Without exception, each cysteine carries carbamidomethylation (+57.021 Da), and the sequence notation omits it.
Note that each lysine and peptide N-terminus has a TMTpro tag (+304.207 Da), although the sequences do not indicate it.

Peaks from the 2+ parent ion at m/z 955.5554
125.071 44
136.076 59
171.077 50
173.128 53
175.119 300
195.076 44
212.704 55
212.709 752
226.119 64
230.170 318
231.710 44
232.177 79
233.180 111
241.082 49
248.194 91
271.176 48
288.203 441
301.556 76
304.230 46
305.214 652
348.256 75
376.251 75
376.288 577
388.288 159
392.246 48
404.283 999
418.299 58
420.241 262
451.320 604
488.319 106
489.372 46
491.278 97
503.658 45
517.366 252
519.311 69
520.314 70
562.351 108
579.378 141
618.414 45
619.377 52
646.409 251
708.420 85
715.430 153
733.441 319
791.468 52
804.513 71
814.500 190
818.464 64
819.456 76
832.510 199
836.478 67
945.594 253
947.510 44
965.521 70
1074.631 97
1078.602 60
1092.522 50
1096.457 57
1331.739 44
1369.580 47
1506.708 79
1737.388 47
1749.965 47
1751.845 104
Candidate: VLESVIEQEQK
Assignment confidence: firm
Calculated mass: 1909.1017 Da | Precursor mass error: -2.9 ppm | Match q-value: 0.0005
Explained peaks: 305.214 = tag ion, 376.288 = a1, 404.283 = b1, 451.320 = y1, 489.372 = a2, 517.366 = b2, 562.351 = y2-NH3, 579.378 = y2, 618.414 = a3, 646.409 = b3, 708.420 = y3, 715.430 = b4-H2O, 733.441 = b4, 804.513 = a5, 814.500 = b5-H2O, 818.464 = y4-H2O, 819.456 = y4-NH3, 832.510 = b5, 836.478 = y4, 945.594 = b6, 947.510 = y5-H2O, 965.521 = y5, 1074.631 = b7, 1078.602 = y6, 1331.739 = b9

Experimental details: The specimen is from Rattus norvegicus. The sample: material: whole brain. Digested with trypsin. Which instrument and fragmentation? Orbitrap Fusion and HCD.